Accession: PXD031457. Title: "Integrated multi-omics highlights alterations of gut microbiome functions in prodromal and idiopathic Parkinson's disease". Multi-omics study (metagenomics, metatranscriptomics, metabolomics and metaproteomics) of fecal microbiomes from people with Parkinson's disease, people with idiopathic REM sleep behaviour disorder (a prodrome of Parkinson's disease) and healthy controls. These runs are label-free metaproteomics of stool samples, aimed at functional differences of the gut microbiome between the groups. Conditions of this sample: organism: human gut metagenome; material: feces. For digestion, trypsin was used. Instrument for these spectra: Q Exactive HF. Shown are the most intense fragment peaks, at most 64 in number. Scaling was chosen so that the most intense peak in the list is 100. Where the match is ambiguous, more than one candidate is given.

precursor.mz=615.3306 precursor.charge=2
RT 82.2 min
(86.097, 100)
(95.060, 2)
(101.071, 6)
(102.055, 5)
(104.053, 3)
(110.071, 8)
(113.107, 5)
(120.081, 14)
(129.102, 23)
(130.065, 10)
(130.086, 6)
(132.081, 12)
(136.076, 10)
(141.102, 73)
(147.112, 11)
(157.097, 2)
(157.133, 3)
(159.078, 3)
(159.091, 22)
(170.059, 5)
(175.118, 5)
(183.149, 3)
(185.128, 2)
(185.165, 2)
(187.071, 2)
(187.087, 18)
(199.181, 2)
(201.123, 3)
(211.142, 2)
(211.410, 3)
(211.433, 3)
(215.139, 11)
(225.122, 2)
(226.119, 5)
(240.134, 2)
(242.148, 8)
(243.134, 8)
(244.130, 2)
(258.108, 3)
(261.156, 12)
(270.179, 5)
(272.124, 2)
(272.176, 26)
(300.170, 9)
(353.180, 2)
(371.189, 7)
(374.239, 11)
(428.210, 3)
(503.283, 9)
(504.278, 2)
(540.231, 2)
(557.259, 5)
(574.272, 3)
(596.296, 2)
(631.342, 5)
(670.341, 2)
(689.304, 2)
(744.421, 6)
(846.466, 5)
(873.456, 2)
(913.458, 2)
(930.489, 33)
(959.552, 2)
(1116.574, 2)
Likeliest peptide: LWGELQELNK [99%]
Molecular formula: C56H88N14O17; Theoretical neutral mass: 1228.6452 Da; Precursor error: +1.2 ppm; Explained intensity: 60%; Backbone bonds with an ion: 8 of 9; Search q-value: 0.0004; Observed mass: 1228.647 Da; Stretches of unproven order: G3-E4
Peak labels:
(86.097, 100) imm L/I
(95.060, 2) n/a
(101.071, 6) imm Q
(102.055, 5) imm E
(104.053, 3) n/a
(110.071, 8) n/a
(113.107, 5) n/a
(120.081, 14) n/a
(129.102, 23) y1-H2O
(130.065, 10) n/a
(130.086, 6) y1-NH3
(132.081, 12) n/a
(136.076, 10) n/a
(141.102, 73) n/a
(147.112, 11) y1
(157.097, 2) n/a
(157.133, 3) n/a
(159.078, 3) internal GE-CO
(159.091, 22) imm W
(170.059, 5) n/a
(175.118, 5) n/a
(183.149, 3) n/a
(185.128, 2) n/a
(185.165, 2) n/a
(187.071, 2) internal GE
(187.087, 18) n/a
(199.181, 2) n/a
(201.123, 3) n/a
(211.142, 2) n/a
(211.410, 3) n/a
(211.433, 3) n/a
(215.139, 11) internal EL-CO
(225.122, 2) internal EL-H2O
(226.119, 5) n/a
(240.134, 2) n/a
(242.148, 8) internal LQ
(243.134, 8) internal EL
(244.130, 2) y2-NH3
(258.108, 3) internal QE
(261.156, 12) y2
(270.179, 5) n/a
(272.124, 2) n/a
(272.176, 26) a2
(300.170, 9) b2
(353.180, 2) internal ELQ-H2O
(371.189, 7) internal ELQ
(374.239, 11) y3
(428.210, 3) internal GELQ
(503.283, 9) y4
(504.278, 2) n/a
(540.231, 2) n/a
(557.259, 5) n/a
(574.272, 3) n/a
(596.296, 2) n/a
(631.342, 5) y5
(670.341, 2) n/a
(689.304, 2) n/a
(744.421, 6) y6
(846.466, 5) n/a
(873.456, 2) n/a
(913.458, 2) y8-NH3
(930.489, 33) y8
(959.552, 2) n/a
(1116.574, 2) y9